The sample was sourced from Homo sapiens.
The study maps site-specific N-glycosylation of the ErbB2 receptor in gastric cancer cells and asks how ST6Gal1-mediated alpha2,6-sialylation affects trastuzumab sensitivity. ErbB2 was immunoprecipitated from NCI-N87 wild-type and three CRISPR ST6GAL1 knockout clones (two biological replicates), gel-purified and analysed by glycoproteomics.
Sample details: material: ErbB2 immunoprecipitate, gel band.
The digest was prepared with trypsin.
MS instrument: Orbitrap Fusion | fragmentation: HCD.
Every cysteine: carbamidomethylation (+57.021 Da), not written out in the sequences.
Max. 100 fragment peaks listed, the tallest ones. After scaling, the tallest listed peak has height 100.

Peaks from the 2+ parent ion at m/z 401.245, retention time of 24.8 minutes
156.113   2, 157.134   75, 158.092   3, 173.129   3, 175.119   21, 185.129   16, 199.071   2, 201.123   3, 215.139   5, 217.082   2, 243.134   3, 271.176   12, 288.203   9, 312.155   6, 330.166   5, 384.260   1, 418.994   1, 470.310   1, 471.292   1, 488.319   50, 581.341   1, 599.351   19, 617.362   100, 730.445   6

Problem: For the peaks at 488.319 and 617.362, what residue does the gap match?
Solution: Peak-to-peak difference 129.043; matches glutamate (E), residue mass 129.043.

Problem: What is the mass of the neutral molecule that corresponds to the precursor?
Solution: 800.475 Da; that is (m/z − 1.00728) times 2.

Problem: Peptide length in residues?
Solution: A total of 7 residues.

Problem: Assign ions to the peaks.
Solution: {"175.119": "y1", "288.203": "y2", "488.319": "y4", "617.362": "y5", "730.445": "y6", "185.129": "b2", "158.092": "y1-17", "271.176": "y2-17", "384.260": "y3-17", "470.310": "y4-18", "471.292": "y4-17", "599.351": "y5-18", "157.134": "a2", "173.129": "int SI-28", "199.071": "int ES-18", "201.123": "int SI", "215.139": "int LE-28", "217.082": "int ES", "243.134": "int LE", "312.155": "int LES-18", "330.166": "int LES"}

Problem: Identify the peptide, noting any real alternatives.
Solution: {"ALESILR": 0.99}

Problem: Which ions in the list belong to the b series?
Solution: b2.

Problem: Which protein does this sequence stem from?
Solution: Receptor tyrosine-protein kinase erbB-2 (ERBB2, P04626), residues 890 to 896.